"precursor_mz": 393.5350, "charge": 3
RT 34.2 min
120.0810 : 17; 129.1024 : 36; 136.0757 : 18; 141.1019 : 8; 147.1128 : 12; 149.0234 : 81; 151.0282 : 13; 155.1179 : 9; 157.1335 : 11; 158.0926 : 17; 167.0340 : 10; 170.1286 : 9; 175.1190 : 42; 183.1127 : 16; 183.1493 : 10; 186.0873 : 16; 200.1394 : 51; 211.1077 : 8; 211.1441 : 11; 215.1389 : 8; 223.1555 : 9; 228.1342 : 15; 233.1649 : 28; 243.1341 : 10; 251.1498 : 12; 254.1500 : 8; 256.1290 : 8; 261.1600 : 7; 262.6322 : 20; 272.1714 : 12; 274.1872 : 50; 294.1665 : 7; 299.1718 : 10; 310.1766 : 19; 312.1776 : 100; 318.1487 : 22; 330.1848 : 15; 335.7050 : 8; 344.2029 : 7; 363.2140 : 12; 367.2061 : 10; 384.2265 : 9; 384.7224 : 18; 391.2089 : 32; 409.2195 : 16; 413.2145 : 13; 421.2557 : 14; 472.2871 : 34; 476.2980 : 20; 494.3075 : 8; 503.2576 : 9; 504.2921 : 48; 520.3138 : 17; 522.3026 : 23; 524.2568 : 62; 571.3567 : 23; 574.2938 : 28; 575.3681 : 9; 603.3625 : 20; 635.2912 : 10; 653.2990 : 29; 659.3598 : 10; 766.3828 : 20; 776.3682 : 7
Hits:
  NLNALEPDHR, near certain
Chemical formula: C49H79N17O17; Theoretical neutral mass: 1177.5840 Da; Precursor mass error: -0.7 ppm; Intensity explained: 34%; Cleavages seen: 6 of 9; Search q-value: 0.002; Precursor neutral mass: 1177.583 Da
Matched peaks:
mz,ion
158.09,y1-NH3
175.12,y1
200.14,a2
211.11,b2-NH3
228.13,b2
262.63,y4 2+
294.17,y2-H2O
299.17,internal-LNA
312.18,y2
318.15,y5-H2O 2+
413.21,b4
524.26,y4
635.29,y5-H2O
653.30,y5
766.38,y6

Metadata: The digest was prepared with trypsin. Spectrometer: Q Exactive HF.